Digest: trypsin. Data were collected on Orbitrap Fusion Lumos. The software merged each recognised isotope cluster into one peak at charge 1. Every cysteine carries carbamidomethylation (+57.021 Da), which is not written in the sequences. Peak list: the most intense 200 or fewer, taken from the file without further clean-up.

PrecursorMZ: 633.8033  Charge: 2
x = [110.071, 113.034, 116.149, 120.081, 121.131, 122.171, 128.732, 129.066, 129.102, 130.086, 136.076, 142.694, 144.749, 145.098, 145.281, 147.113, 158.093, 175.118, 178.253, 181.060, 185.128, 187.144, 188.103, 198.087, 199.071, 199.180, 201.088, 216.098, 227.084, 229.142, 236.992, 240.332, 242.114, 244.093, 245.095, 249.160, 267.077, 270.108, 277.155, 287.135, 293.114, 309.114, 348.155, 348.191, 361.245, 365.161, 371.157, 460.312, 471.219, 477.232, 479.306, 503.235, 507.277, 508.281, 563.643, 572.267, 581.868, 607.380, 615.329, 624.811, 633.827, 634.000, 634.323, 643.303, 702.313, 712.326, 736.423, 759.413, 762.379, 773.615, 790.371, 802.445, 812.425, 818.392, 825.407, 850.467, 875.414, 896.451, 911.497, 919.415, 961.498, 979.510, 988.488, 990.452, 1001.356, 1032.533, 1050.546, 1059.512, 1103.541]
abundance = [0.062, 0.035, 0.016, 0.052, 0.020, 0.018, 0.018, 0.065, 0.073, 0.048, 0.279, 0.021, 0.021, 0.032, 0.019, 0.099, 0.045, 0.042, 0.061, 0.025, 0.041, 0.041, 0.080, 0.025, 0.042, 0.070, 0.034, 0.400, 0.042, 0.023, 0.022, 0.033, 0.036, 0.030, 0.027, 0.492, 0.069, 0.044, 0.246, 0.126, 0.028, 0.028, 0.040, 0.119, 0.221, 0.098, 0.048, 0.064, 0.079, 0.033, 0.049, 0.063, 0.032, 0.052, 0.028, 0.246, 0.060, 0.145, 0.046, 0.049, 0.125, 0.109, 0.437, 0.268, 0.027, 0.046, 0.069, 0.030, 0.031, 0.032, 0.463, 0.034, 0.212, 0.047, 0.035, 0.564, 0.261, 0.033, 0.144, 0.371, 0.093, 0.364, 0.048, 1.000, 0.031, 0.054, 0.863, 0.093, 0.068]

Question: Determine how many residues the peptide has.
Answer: Peptide length = 11 residues.

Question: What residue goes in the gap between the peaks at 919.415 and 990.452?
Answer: That is a gap of 71.037, so it matches alanine (A) (residue mass 71.037).

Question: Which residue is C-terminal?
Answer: R, arginine.

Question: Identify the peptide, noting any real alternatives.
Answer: YLAEFATGNDR(+10) [secure]

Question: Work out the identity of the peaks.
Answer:
- imm(F), 120.081
- imm(Y), 136.076
- y1, 185.128
- a2, 249.160
- b2, 277.155
- int. AEF, 348.155
- b3, 348.191
- y4, 471.219
- b4, 477.232
- y5, 572.267
- y6, 643.303
- y7, 790.371
- y8, 919.415
- y9, 990.452
- y10, 1103.541

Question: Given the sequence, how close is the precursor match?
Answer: The theoretical value, m/z 633.8031, yields a relative error of +0.4 ppm.

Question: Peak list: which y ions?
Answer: y1, y4, y5, y6, y7, y8, y9 and y10.

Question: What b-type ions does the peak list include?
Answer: b2, b3 and b4.